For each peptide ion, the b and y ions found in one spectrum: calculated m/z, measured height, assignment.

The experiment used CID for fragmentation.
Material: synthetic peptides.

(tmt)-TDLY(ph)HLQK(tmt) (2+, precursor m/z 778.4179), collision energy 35
331.218=130 = b1+
376.276=999 = y1+
377.742=40 = y4++
446.245=979 = b2+
470.212=10 = b5++
504.334=490 = y2+
559.329=160 = b3+
590.784=20 = b7++
613.313=100 = y7++
617.418=290 = y3+
754.477=589 = y4+
802.359=270 = b4+
939.417=130 = b5+
997.507=330 = y5+
1052.502=300 = b6+
1110.591=899 = y6+
1180.560=789 = b7+
1225.618=150 = y7+

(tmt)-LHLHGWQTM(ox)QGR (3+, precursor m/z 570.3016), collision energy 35
343.254=154 = b1+
360.199=77 = y3+
365.732=538 = b4++
394.242=615 = b5++
461.714=77 = y7++
480.313=615 = b2+
487.282=384 = b6++
490.224=307 = y8++
507.234=154 = y4+
551.311=538 = b7++
558.754=538 = y9++
593.397=999 = b3+
608.282=307 = y5+
615.296=77 = y10++
675.353=77 = b9++
730.456=307 = b4+
736.341=384 = y6+
739.382=154 = b10++
767.893=77 = b11++
922.420=230 = y7+
979.441=692 = y8+

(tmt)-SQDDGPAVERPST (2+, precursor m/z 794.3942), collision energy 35
304.150=20 = y3+
317.202=20 = b1+
445.261=30 = b2+
460.251=60 = y4+
560.288=320 = b3+
589.294=30 = y5+
642.823=240 = b10++
675.315=969 = b4+
688.362=40 = y6+
691.349=10 = b11++
732.336=60 = b5+
734.865=40 = b12++
759.400=20 = y7+
856.452=30 = y8+
900.426=70 = b7+
913.474=999 = y9+
999.494=80 = b8+
1028.501=230 = y10+
1128.537=80 = b9+
1143.528=30 = y11+
1271.586=10 = y12+

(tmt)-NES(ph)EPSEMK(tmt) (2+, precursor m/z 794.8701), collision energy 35
344.213=120 = b1+
376.276=180 = y1+
473.256=320 = b2+
475.247=10 = y6++
507.316=260 = y2+
623.267=30 = y8++
636.359=70 = y3+
640.254=40 = b3+
723.391=80 = y4+
769.297=160 = b4+
820.444=999 = y5+
866.349=20 = b5+
949.486=450 = y6+
953.381=20 = b6+
1082.424=80 = b7+
1116.485=160 = y7+
1213.465=70 = b8+
1245.527=10 = y8+

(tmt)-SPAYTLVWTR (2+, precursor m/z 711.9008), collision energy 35
276.167=20 = y2+
317.202=390 = b1+
414.255=20 = b2+
462.246=50 = y3+
485.292=70 = b3+
561.314=50 = y4+
648.355=100 = b4+
674.398=150 = y5+
749.403=120 = b5+
775.446=150 = y6+
862.487=270 = b6+
938.509=100 = y7+
961.556=390 = b7+
1009.547=60 = y8+
1106.599=999 = y9+
1147.635=80 = b8+
1248.683=90 = b9+

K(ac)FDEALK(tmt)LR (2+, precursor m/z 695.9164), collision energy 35
288.203=60 = y2+
317.148=10 = b5++
318.181=60 = b2+
379.776=20 = y4++
415.295=300 = y5++
433.208=100 = b3+
479.816=999 = y6++
537.329=130 = y7++
552.319=30 = b7++
562.251=40 = b4+
608.861=30 = b8++
610.864=90 = y8++
633.288=30 = b5+
645.461=120 = y3+
746.372=10 = b6+
758.545=90 = y4+
829.582=140 = y5+
958.625=70 = y6+
1073.652=140 = y7+
1103.630=130 = b7+
1216.714=190 = b8+
1220.720=40 = y8+

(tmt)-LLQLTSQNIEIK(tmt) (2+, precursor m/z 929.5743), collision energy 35
343.254=390 = b1+
376.276=589 = y1+
456.338=490 = b2+
489.360=539 = y2+
584.397=999 = b3+
618.402=529 = y3+
637.880=10 = y9++
697.481=729 = b4+
701.909=30 = y10++
731.486=250 = y4+
758.451=30 = y11++
798.529=719 = b5+
845.529=450 = y5+
885.561=290 = b6+
973.588=240 = y6+
1013.619=240 = b7+
1060.620=699 = y7+
1127.662=320 = b8+
1161.668=979 = y8+
1240.746=400 = b9+
1274.752=619 = y9+
1369.789=609 = b10+
1402.810=460 = y10+
1482.873=460 = b11+
1515.894=460 = y11+

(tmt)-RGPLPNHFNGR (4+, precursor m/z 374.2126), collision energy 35
175.119=60 = y1+
193.639=20 = b1++
222.150=20 = b2++
232.140=70 = y2+
247.130=110 = y4++
248.789=20 = y6+++
315.659=100 = y5++
318.835=20 = y8+++
327.218=40 = b4++
334.533=220 = b7+++
346.183=529 = y3+
351.186=20 = y9+++
383.556=40 = b8+++
386.271=10 = b1+
421.207=90 = y7++
432.766=529 = b6++
440.577=60 = b10+++
443.293=20 = b2+
477.749=20 = y8++
493.252=999 = y4+
501.296=340 = b7++
574.830=10 = b8++

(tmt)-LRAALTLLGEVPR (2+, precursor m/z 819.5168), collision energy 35
272.172=110 = y2+
335.698=10 = y6++
343.254=150 = b1+
371.240=450 = y3+
428.284=40 = b6++
484.826=110 = b7++
499.355=120 = b2+
500.283=110 = y4+
534.824=10 = y10++
541.368=180 = b8++
557.304=100 = y5+
570.393=180 = b3+
634.400=939 = b10++
641.430=110 = b4+
648.393=130 = y12++
670.388=200 = y6+
683.935=420 = b11++
732.461=180 = b12++
754.514=130 = b5+
783.472=150 = y7+
855.561=70 = b6+
884.520=140 = y8+
968.645=150 = b7+
997.604=140 = y9+
1068.641=200 = y10+
1081.729=120 = b8+
1138.751=110 = b9+
1139.678=529 = y11+
1267.794=999 = b10+
1295.779=50 = y12+
1366.862=390 = b11+
1463.915=190 = b12+

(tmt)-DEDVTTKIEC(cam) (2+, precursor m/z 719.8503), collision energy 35
308.091=37 = y2+
345.197=185 = b1+
421.175=37 = y3+
474.240=37 = b2+
509.766=55 = b7++
549.270=111 = y4+
566.308=130 = b8++
589.267=204 = b3+
630.830=389 = b9++
650.318=148 = y5+
688.335=999 = b4+
751.365=74 = y6+
789.383=222 = b5+
850.434=148 = y7+
890.430=222 = b6+
965.461=74 = y8+
1018.525=204 = b7+
1094.503=37 = y9+
1131.609=74 = b8+
1260.652=19 = b9+